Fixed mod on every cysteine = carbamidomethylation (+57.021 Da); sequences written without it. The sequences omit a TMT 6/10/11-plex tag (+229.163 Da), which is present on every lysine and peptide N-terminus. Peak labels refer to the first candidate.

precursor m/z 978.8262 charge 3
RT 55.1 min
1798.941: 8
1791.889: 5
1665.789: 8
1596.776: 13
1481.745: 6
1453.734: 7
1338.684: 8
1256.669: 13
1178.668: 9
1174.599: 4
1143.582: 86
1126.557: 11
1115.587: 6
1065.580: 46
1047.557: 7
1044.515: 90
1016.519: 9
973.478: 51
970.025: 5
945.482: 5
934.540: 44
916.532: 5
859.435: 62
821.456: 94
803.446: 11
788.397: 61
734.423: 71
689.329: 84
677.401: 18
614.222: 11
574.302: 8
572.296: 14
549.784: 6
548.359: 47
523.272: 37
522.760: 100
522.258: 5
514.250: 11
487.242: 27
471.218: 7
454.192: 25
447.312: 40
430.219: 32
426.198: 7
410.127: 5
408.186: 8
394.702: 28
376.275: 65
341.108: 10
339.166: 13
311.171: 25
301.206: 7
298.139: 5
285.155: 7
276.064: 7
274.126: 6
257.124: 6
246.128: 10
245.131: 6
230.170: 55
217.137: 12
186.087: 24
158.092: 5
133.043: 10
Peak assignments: 376.275 -> y1, 447.312 -> y2, 548.359 -> y3, 677.401 -> y4, 734.423 -> y5, 821.456 -> y6, 934.540 -> y7, 1065.580 -> y8, 1178.668 -> y9, 1338.684 -> y10, 1791.889 -> y15, 301.206 -> b1, 574.302 -> b4, 689.329 -> b5, 788.397 -> b6, 859.435 -> b7, 973.478 -> b8, 1044.515 -> b9, 1143.582 -> b10, 1256.669 -> b11, 1481.745 -> b14, 1596.776 -> b15, 803.446 -> y6-H2O, 916.532 -> y7-H2O, 1126.557 -> b10-NH3, 945.482 -> a8, 1016.519 -> a9, 1115.587 -> a10, 158.092 -> internal AN-CO, 186.087 -> internal AN, 217.137 -> internal IM-CO, 245.131 -> internal IM, 257.124 -> internal ANA, 276.064 -> internal DC, 285.155 -> internal VAN, 339.166 -> internal LD[-18.0106]GA, 341.108 -> internal D[-18.0106]GAD, 133.043 -> immonium C(cam), 230.170 -> intact tag
First choice: AEGSDVANAVLD[-18.0106]GADCIMLSGETAK, tentative, 60%; else AEGSDVANAVLDGAD[-18.0106]CIMLSGETAK, speculative, 25%
The doubt is over which residue is modified.
Protein match: Pyruvate kinase PKM (PKM, P14618) | Position in protein: 343-367 | Organism: Homo sapiens | Measured neutral mass: 2933.457 Da

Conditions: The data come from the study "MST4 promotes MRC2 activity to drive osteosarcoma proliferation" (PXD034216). Sample organism: Homo sapiens. The study examines how the kinase MST4 drives osteosarcoma cell proliferation. SaOS-2 osteosarcoma cells overexpressing MST4 were compared with empty-vector control cells (three dish replicates each) by TMT-labelled quantitative proteomics, with follow-up PRM validation and siRNA knockdown of candidate proteins. Experimental condition: strain: SaOS-2; material: osteosarcoma cells; tmt mix: MST4 overexpression and empty vector control, three replicates each. Protease: trypsin. The instrument was Orbitrap Fusion, and the fragmentation method was HCD.